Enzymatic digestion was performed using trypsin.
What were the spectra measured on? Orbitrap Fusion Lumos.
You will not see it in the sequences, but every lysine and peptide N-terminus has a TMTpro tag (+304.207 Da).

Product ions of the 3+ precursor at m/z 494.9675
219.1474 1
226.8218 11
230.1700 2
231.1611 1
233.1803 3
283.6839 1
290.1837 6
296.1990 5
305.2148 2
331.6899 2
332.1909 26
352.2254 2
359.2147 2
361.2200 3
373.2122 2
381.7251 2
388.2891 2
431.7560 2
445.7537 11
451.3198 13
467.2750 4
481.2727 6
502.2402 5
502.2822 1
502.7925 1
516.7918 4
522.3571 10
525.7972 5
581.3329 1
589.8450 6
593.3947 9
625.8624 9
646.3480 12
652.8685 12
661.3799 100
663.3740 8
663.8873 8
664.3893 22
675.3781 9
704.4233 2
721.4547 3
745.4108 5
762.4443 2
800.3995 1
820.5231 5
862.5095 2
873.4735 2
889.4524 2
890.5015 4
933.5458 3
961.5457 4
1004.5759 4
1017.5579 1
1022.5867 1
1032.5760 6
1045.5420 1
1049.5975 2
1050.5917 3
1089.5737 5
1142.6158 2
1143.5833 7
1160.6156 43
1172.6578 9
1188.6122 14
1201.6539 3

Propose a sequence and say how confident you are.
RSDVQAAK, 0.99

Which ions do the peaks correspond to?
b(1)^2 231.1611, tag ion 305.2148, b(3)^2 332.1909, b(4)-NH3^2 373.2122, b(4)^2 381.7251, b(5)^2 445.7537, y(1) 451.3198, b(6)^2 481.2727, y(7)-H2O^2 502.7925, b(7)^2 516.7918, y(2) 522.3571, y(3) 593.3947, b(3)-NH3 646.3480, b(3) 663.3740, y(4)-NH3 704.4233, y(4) 721.4547, b(4)-NH3 745.4108, b(4) 762.4443, y(5) 820.5231, a(5) 862.5095, b(5)-NH3 873.4735, b(5) 890.5015, a(6) 933.5458, b(6) 961.5457, y(7)-H2O 1004.5759, y(7) 1022.5867, b(7) 1032.5760

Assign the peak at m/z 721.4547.
m/z 721.4547 corresponds to y(4), i.e. the last 4 residues (QAAK), charge 1+.

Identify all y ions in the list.
y1, y2, y3, y4, y5 and y7.

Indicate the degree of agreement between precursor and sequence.
-0.3 ppm, based on a calculated m/z of 494.9677.

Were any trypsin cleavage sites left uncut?
It contains 1, located after R1.